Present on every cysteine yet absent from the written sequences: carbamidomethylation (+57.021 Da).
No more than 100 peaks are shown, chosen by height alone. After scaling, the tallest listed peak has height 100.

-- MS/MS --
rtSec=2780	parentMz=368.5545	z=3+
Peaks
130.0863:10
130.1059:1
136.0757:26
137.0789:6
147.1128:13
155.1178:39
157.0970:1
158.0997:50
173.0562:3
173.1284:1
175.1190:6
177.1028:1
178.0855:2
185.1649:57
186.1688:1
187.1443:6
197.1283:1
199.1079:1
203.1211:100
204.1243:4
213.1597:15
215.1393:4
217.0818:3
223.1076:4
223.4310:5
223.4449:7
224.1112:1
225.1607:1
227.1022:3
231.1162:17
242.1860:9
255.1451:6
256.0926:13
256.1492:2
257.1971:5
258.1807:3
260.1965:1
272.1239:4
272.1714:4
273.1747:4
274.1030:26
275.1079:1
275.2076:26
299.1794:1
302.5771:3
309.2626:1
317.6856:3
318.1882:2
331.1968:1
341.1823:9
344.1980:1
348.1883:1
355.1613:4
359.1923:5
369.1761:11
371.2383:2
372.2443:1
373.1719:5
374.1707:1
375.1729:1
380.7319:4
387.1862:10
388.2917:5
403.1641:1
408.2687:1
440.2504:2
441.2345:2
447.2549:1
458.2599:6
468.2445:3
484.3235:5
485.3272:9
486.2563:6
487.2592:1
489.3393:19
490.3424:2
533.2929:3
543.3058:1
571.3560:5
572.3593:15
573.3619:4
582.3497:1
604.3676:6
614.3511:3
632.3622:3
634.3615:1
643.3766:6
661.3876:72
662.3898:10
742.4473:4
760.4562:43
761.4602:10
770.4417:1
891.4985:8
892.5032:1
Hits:
1. IVMVGDTLKK, probability 99%
Modified residues: none
Chemical formula: C49H90N12O14S
Theoretical neutral mass: 1102.6420 Da
Error: -0.3 ppm
Bond coverage: 8 of 9
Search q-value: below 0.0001
Peak identities:
661.3876: y6
185.1649: a2
760.4562: y7
275.2076: y2
274.1030: internal GDT
489.3393: y4
213.1597: b2
147.1128: y1
256.0926: internal GDT-H2O
387.1862: internal GDTL
130.0863: y1-NH3
662.3898: y6 iso1
761.4602: y7 iso1
891.4985: y8
643.3766: y6-H2O
458.2599: internal DTLK
604.3676: y5
373.1719: internal VGDT
388.2917: y3
257.1971: y2-H2O
742.4473: y7-H2O
380.7319: y7++
272.1239: internal VGD
258.1807: y2-NH3
490.3424: y4 iso1
186.1688: a2 iso1
331.1968: y6++
403.1641: internal MVGD
275.1079: internal GDT iso1
892.5032: y8 iso1
344.1980: b3

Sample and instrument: Derived from Cajanus cajan. The sample: material: leaf. Enzyme used for proteolysis: trypsin. Acquisition instrument: Q Exactive HF.